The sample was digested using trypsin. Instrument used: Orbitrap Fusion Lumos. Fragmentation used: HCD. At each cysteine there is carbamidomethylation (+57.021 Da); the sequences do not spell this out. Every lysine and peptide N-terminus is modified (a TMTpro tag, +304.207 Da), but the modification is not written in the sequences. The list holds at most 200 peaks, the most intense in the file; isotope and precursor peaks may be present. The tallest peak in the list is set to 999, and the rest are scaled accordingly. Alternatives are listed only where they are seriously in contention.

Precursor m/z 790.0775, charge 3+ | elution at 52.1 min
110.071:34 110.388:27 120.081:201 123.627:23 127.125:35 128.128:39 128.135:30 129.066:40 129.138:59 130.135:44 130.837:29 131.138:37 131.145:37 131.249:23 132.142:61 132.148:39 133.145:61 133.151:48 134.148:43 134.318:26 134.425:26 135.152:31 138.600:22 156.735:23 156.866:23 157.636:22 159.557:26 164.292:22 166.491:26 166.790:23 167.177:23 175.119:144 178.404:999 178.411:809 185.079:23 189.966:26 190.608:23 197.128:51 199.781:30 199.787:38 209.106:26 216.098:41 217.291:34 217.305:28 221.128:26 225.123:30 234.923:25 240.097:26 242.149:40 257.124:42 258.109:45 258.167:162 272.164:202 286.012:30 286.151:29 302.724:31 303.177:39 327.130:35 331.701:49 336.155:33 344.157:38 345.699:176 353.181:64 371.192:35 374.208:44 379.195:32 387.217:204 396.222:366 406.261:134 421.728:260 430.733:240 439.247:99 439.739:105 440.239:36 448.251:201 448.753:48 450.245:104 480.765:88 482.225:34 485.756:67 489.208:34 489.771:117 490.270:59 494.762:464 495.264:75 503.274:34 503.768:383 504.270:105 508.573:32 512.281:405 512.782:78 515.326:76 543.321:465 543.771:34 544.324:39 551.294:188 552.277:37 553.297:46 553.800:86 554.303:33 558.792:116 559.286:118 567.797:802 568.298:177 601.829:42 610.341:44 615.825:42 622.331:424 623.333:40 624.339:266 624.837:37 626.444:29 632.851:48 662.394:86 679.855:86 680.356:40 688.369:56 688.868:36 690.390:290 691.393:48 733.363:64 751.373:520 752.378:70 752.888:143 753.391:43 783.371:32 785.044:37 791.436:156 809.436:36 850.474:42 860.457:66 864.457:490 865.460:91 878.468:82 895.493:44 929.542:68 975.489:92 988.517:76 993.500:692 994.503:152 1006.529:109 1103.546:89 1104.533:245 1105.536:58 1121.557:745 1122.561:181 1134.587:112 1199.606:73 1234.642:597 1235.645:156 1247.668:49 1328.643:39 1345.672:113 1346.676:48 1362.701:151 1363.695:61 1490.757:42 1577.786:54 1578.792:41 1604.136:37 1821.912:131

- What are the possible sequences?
  THFTSQQLQELEATFQR (prob. 99%)

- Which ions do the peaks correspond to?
  imm H = 110.07, imm F = 120.08, reporter = 127.13, reporter = 128.13, reporter = 128.14, reporter = 129.14, reporter = 130.14, reporter = 131.14, reporter = 131.15, reporter = 132.14, reporter = 132.15, reporter = 133.15, reporter = 133.15, reporter = 134.15, reporter = 135.15, y1 = 175.12, int(SQ) = 216.10, int(QE-H2O) = 240.10, int(QL) = 242.15, int(QQ) = 257.12, int(QE) = 258.11, b2 2+ = 272.16, y2-NH3 = 286.15, y2 = 303.18, int(FTS) = 336.16, int(SQQ) = 344.16, b3 2+ = 345.70, int(LQE-H2O) = 353.18, int(LQE) = 371.19, b4-H2O 2+ = 387.22, b4 2+ = 396.22, b1 = 406.26, b5-H2O 2+ = 430.73, b5 2+ = 439.74, b5 2+ isotope = 440.24, y3 = 450.25, b6-H2O 2+ = 494.76, b6-H2O 2+ isotope = 495.26, b6 2+ = 503.77, b6 2+ isotope = 504.27, a2 = 515.33, b2 = 543.32, b2 isotope = 544.32, y4 = 551.29, y9-H2O 2+ = 552.28, b7-H2O 2+ = 558.79, b7-NH3 2+ = 559.29, b7 2+ = 567.80, b7 2+ isotope = 568.30, b8-NH3 2+ = 615.83, y5 = 622.33, y5 isotope = 623.33, b8 2+ = 624.34, b8 2+ isotope = 624.84, a3 = 662.39, b9-NH3 2+ = 679.86, b9-NH3 2+ isotope = 680.36, b9 2+ = 688.37, b9 2+ isotope = 688.87, b3 = 690.39, b3 isotope = 691.39, y6-H2O = 733.36, y6 = 751.37, y6 isotope = 752.38, b10 2+ = 752.89, b10 2+ isotope = 753.39, b11 2+ = 809.44, a5 = 850.47, b5-H2O = 860.46, y7 = 864.46, y7 isotope = 865.46, b5 = 878.47, y8-H2O = 975.49, b6-H2O = 988.52, y8 = 993.50, y8 isotope = 994.50, b6 = 1006.53, y9-H2O = 1103.55, y9-NH3 = 1104.53, y9-NH3 isotope = 1105.54, y9 = 1121.56, y9 isotope = 1122.56, b7 = 1134.59, y10 = 1234.64, y10 isotope = 1235.65, b8 = 1247.67, y11-NH3 = 1345.67, y11-NH3 isotope = 1346.68, y11 = 1362.70, y11 isotope = 1363.70, y12 = 1490.76, y13 = 1577.79, y13 isotope = 1578.79

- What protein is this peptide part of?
  Pituitary homeobox 1 (PITX1, P78337), residues 94 to 110 (shared; other genes: 2).